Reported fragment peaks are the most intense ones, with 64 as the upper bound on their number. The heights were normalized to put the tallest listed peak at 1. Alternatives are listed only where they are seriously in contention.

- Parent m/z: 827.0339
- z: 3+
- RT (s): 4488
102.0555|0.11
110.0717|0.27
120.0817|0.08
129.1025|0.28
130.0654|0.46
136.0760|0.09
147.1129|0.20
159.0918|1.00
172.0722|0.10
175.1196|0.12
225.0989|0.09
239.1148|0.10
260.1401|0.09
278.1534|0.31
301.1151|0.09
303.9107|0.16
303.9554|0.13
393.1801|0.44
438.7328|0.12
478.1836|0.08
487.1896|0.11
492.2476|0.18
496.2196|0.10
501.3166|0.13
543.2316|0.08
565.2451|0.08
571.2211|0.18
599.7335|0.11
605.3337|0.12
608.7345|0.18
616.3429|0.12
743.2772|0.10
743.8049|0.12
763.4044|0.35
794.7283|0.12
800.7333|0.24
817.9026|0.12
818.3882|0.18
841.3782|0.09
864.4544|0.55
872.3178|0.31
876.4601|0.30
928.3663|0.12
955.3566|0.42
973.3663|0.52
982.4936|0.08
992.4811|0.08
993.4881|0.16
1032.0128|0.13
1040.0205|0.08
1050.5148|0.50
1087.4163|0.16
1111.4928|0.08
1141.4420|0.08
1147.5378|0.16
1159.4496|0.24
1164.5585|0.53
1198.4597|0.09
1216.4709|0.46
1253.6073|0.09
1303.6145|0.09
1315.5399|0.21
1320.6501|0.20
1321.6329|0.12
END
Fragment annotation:
m/z 147.11: y1 +K
m/z 278.15: y2 +M
m/z 393.18: y3 +D
m/z 492.25: y4 +V
m/z 605.33: y5 +L
m/z 763.40: y7 +GT
m/z 864.45: y8 +T
m/z 993.49: y9 +E
m/z 1050.51: y10 +G
m/z 1164.56: y11 +N
m/z 1320.65: y13 +GV
m/z 239.11: b2 +HT
m/z 496.22: b4 +QE
m/z 743.28: b6 +SC[Carbamidomethyl]
m/z 872.32: b7 +E
m/z 973.37: b8 +T
m/z 487.19: b8^2+
m/z 1159.45: b9 +W
m/z 1216.47: b10 +G
m/z 608.73: b10^2+
m/z 1315.54: b11 +V
m/z 743.80: b13^2+ +NG
m/z 129.10: y1-H2O
m/z 1147.54: y11-NH3
m/z 1303.61: y13-NH3
m/z 955.36: b8-H2O
m/z 478.18: b8-H2O^2+
m/z 1141.44: b9-H2O
m/z 571.22: b9-H2O^2+
m/z 1198.46: b10-H2O
m/z 599.73: b10-H2O^2+
m/z 172.07: internal NG
m/z 301.12: internal NGE
m/z 102.06: imm. E
m/z 110.07: imm. H
m/z 159.09: imm. W
Peptide: HTQESC[Carbamidomethyl]ETWGVNGETGTLVDMK, probability 99%
Modified residues: carbamidomethylation on C6
Mass error: +0.3 ppm
Matched intensity: 71%
Bonds covered: 17 of 21
Residues whose order the peaks leave open: H1-T2, Q3-E4, S5-C6, G16-T17

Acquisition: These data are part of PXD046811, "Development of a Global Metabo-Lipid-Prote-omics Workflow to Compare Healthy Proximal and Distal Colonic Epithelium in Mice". Species of origin: Mus musculus. Sample details: genotype: wild type; health: healthy. Proteolytic enzyme: trypsin. Peptides were fragmented with HCD and the spectra were recorded on Q Exactive HF-X.